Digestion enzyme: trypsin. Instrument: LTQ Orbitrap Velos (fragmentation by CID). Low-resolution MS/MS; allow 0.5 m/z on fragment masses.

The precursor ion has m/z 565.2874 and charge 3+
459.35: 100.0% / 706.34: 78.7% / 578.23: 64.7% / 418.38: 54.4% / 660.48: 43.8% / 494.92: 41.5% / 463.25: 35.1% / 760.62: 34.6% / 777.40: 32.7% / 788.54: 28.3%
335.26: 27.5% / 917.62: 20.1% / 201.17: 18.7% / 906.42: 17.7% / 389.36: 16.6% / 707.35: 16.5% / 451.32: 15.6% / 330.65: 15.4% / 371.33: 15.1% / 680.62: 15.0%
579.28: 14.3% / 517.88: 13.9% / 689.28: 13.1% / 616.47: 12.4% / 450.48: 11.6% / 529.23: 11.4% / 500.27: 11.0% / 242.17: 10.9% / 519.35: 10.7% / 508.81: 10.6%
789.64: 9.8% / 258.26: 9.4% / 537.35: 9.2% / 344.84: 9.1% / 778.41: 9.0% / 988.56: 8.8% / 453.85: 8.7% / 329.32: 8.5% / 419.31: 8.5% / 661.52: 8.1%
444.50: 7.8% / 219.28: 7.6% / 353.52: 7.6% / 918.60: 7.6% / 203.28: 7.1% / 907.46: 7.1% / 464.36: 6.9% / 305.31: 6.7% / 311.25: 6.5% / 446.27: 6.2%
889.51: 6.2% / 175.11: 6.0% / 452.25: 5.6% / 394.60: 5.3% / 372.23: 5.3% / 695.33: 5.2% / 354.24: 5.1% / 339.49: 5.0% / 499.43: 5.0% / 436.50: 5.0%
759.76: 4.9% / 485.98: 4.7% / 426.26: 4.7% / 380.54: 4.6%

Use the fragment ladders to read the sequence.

Precursor m/z = 565.2874, charge = 3+, neutral mass = 1692.840 Da.

y fragments, read from the C-terminus, starting with one water and one proton (19.018):
y1 175.11: +156.09 = R
y2 335.26: +160.15 = C(+57.02)
y3 463.25: +127.99 = Q
y4 578.23: +114.98 = D
y5 706.34: +128.11 = Q
y6 777.40: +71.06 = A
y7 906.42: +129.02 = E
The whole peptide (MH+) lies 787.43 above the last y ion, matching a stretch of undetermined residues

b ladder, read from the N-terminal end, beginning with a proton (1.007):
b1 418.38: +417.37 = L/I with the terminal +304.21
b3 660.48: +242.10 = a gap (could be E + L/I, or N + Q, in either order)
b4 788.54: +128.06 = Q
b5 917.62: +129.08 = E
b6 988.56: +70.94 = A

Together the steps give [iTRAQ8plex]-L<gap 242.10>QEAQDQC[Carbamidomethyl]R, with each open stretch written as its mass. Read L as L or I.

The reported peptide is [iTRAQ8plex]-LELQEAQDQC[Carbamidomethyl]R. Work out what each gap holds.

- EL: calculated 242.127, observed 242.10
Its calculated mass is 1692.841 Da, and the precursor gives 1692.840.

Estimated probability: 0.99
Marked peaks: [(175.11, "y1"), (335.26, "y2"), (344.84, "y5-H2O(2+)"), (389.36, "y6(2+)"), (418.38, "b1"), (419.31, "b1 iso1"), (446.27, "y3-NH3"), (450.48, "b5-H2O(2+)"), (453.85, "y7(2+)"), (459.35, "b5(2+)"), (463.25, "y3"), (464.36, "y3 iso1"), (485.98, "b6-H2O(2+)"), (494.92, "b6(2+)"), (508.81, "y8-H2O(2+)"), (517.88, "y8(2+)"), (519.35, "a2"), (578.23, "y4"), (579.28, "y4 iso1"), (616.47, "b8(2+)"), (660.48, "b3"), (661.52, "b3 iso1"), (680.62, "b9(2+)"), (689.28, "y5-NH3"), (706.34, "y5"), (707.35, "y5 iso1"), (760.62, "b10(2+)"), (777.40, "y6"), (778.41, "y6 iso1"), (788.54, "b4"), (789.64, "b4 iso1"), (906.42, "y7"), (907.46, "y7 iso1"), (917.62, "b5"), (918.60, "b5 iso1"), (988.56, "b6")]